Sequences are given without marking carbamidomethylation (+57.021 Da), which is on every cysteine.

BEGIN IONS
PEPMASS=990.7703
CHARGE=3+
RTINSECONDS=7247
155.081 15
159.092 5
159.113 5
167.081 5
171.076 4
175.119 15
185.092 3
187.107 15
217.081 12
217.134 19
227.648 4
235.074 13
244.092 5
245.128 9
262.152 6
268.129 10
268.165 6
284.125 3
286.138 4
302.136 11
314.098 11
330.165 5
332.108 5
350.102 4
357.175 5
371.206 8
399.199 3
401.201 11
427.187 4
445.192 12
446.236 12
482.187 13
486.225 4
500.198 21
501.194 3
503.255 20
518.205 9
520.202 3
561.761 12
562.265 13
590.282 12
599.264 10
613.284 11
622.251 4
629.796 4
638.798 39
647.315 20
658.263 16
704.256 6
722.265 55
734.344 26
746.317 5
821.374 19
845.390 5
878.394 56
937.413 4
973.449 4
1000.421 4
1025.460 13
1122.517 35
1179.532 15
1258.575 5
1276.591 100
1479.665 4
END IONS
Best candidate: VSVDSELDQPSTSM[Oxidation]SDPGPFGSSGSGPSSR (99%)
Modifications: oxidation on M14
Calculated mass: 2969.2833 Da
Precursor mass error: +2.0 ppm
Intensity explained: 75%
Peak labels: 155.081 is internal PG, 159.113 is a2, 167.081 is internal PS-H2O, 175.119 is y1, 185.092 is internal PS, 187.107 is b2, 217.081 is internal SE, 235.074 is internal SM[Oxidation], 244.092 is internal DQ, 245.128 is y2-NH3, 262.152 is y2, 268.129 is internal PST-H2O, 268.165 is b3-H2O, 284.125 is internal SVD-H2O, 286.138 is internal PST, 302.136 is internal SVD, 314.098 is internal DSE-H2O, 330.165 is internal SEL, 332.108 is internal DSE, 350.102 is internal M[Oxidation]SD, 357.175 is internal LDQ, 399.199 is internal PGPF, 401.201 is b4, 445.192 is internal DSEL, 446.236 is y4, 486.225 is y5-NH3, 503.255 is y5, 561.761 is y12(2+), 562.265 is y12(2+) iso1, 590.282 is y6, 599.264 is b6-H2O, 629.796 is y14-H2O(2+), 638.798 is y14(2+), 647.315 is y7, 734.344 is y8, 821.374 is y9, 845.390 is b8, 878.394 is y10, 973.449 is b9, 1025.460 is y11, 1122.517 is y12, 1179.532 is y13, 1258.575 is b12, 1276.591 is y14

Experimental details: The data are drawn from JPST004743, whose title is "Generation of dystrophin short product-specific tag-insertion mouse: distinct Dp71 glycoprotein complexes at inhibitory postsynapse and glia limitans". The material is from Mus musculus. The peptides result from digestion with trypsin. Fragmentation was carried out by HCD, with Q Exactive as the instrument.